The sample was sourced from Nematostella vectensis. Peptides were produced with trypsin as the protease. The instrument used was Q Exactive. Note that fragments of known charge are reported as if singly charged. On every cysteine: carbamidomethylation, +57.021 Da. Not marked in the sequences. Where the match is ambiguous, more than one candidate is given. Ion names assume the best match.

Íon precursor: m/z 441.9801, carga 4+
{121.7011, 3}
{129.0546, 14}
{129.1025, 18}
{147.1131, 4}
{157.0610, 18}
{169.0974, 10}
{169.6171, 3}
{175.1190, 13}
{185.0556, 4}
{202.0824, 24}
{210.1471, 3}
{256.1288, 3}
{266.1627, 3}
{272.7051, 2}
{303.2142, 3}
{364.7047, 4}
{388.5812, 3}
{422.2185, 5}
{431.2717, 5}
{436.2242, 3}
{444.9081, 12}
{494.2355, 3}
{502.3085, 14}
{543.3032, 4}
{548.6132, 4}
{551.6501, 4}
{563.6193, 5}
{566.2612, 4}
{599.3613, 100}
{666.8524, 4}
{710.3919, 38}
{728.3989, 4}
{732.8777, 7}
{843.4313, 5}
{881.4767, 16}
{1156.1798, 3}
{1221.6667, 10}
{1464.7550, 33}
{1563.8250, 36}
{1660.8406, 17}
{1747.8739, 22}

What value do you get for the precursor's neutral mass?
1763.891 Da, where the mass equals 4 times (m/z − 1.00728).

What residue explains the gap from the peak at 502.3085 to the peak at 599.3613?
The match is proline (P): gap 97.0528, residue mass 97.0528.

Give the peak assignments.
y1 (175.12), y2 (303.21), y3 (431.27), y4 (502.31), y5 (599.36), y6 (728.40), y6 2+ (364.70), y7 (843.43), y7 2+ (422.22), y10 (1221.67), y12 (1464.76), y12 2+ (732.88), y13 (1563.83), b2 (202.08), y6-H2O (710.39), y11-NH3 2+ (666.85), y14-NH3 (1660.84), b2-NH3 (185.06), internal-PA (169.10), internal-HK (266.16)

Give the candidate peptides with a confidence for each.
SNVDQHKLDEPAQKR
Est. probability: 99%

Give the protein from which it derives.
Ku domain-containing protein (NEMVEDRAFT_v1g245417, A7SI21), residues 358 to 372.

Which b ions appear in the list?
b2.

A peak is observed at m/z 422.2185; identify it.
Assignment for m/z 422.2185: y7 2+, i.e. the last 7 residues (DEPAQKR), charge 2+.

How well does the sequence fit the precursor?
Computed m/z 441.9801, giving -0.1 ppm error.